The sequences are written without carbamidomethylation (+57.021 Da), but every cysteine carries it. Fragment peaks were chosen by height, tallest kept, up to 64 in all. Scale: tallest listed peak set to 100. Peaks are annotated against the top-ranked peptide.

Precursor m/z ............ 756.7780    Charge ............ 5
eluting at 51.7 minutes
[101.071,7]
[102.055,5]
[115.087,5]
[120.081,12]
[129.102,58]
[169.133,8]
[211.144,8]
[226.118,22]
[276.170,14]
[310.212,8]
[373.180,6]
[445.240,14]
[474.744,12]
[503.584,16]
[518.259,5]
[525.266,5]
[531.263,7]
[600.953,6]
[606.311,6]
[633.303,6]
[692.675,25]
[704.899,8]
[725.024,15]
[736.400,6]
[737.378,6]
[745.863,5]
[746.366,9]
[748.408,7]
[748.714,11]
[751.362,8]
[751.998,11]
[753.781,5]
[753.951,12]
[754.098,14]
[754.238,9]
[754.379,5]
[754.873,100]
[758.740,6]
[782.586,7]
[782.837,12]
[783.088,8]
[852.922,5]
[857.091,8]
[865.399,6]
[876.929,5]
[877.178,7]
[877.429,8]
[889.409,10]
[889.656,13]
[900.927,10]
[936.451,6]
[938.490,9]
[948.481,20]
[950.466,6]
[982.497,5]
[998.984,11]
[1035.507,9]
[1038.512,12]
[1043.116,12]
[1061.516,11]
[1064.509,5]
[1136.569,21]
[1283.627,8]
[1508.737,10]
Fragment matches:
| m/z | ion |
|---|---|
| 445.240 | y4 |
| 736.400 | y6 +YK |
| 948.481 | y8 +PD |
| 474.744 | y8(2+) |
| 1035.507 | y9 +S |
| 518.259 | y9(2+) |
| 1136.569 | y10 +T |
| 1283.627 | y11 +F |
| 1508.737 | y13 +PQ |
| 754.873 | y13(2+) |
| 503.584 | y13(3+) |
| 857.091 | y23(3+) |
| 1061.516 | y28(3+) |
| 276.170 | b2 +KF |
| 606.311 | b10(2+) |
| 1038.512 | b18(2+) |
| 692.675 | b18(3+) |
| 725.024 | b19(3+) +P |
| 129.102 | y1-H2O |
| 745.863 | y13-H2O(2+) |
| 746.366 | y13-NH3(2+) |
| 226.118 | int(PQ) |
| 101.071 | immonium Q |
| 102.055 | immonium E |
| 120.081 | immonium F |
Match: KFPPQQQQTQPGKEHAMNPVPQFTSPDYKPSNK
Confidence: good
Calculated mass: 3778.8526 Da
Mass error: +0.3 ppm
Cleavages seen: 12 of 32
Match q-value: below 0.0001

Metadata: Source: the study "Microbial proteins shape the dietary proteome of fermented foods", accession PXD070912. Sample details: material: tempeh; extract: SDS lysate, S-Trap tryptic peptides. Proteolytic enzyme: trypsin. The peptide ions were fragmented by HCD; the mass spectrometer was Orbitrap Exploris 480.